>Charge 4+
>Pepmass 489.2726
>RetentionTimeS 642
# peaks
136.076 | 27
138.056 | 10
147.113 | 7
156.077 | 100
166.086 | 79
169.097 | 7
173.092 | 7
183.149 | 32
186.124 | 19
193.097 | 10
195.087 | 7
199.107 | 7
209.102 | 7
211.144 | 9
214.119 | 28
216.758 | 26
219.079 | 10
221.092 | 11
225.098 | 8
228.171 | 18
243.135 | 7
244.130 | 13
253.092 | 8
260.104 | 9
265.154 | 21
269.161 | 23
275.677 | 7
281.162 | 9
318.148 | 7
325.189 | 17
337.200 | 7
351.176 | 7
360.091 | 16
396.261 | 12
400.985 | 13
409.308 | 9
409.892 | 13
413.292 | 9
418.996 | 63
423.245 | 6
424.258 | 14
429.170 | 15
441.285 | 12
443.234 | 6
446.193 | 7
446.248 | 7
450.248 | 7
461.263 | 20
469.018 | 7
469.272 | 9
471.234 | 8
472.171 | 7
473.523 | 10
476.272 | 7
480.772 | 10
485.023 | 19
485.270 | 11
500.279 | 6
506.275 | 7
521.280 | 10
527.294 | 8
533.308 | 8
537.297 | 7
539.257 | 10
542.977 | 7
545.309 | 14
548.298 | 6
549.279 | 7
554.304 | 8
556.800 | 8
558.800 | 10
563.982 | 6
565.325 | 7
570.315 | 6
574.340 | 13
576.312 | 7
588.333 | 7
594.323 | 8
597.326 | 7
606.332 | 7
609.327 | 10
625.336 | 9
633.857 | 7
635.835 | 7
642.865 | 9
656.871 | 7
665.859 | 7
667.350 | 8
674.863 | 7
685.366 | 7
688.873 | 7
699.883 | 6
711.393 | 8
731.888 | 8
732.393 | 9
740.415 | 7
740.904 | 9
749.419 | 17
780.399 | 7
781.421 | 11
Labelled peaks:
y1	166.09
b2-NH3	211.14
b2	228.17
y2	265.15
b5-NH3++	281.16
int(AM[Oxidation]V)	318.15
b3-NH3	325.19
int(KAH)	337.20
int(NVH)	351.18
a4	413.29
b4-NH3	424.26
b4	441.29
int(VNVH)	450.25
p-NH3++++	485.02
p-NH3++++ isotope	485.27
b14+++	521.28
b10++	558.80
b15+++	563.98
y15+++	576.31
y16+++	609.33
y12-CH4SO++	656.87
y12++	688.87
b13++	731.89
b13++ isotope	732.39
b7	780.40
b14++	781.42
Rank 1: KVNVHSDKAHKAM[Oxidation]VKVF
Assignment confidence: 99%
Formula: C87H144N26O23S
Theoretical neutral mass: 1953.0618 Da
Precursor error: -0.3 ppm
Bonds covered: 10 of 16
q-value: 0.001
Protein's organism: Hermetia illucens
Order not fixed by the main ion series: N3-V4, S6-D7, K8-H10, K11-M13

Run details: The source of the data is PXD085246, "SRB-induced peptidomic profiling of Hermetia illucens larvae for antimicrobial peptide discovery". The sample was sourced from Hermetia illucens. Sample details: material: whole larvae; time: fifth-instar larvae, 24 h after challenge; treatment: untreated control; extract: 8 M urea lysate, ultrafiltration filtrate (peptides). A protease was not used on the sample before the peptides were measured. Fragmentation: HCD; instrument: Q Exactive HF-X.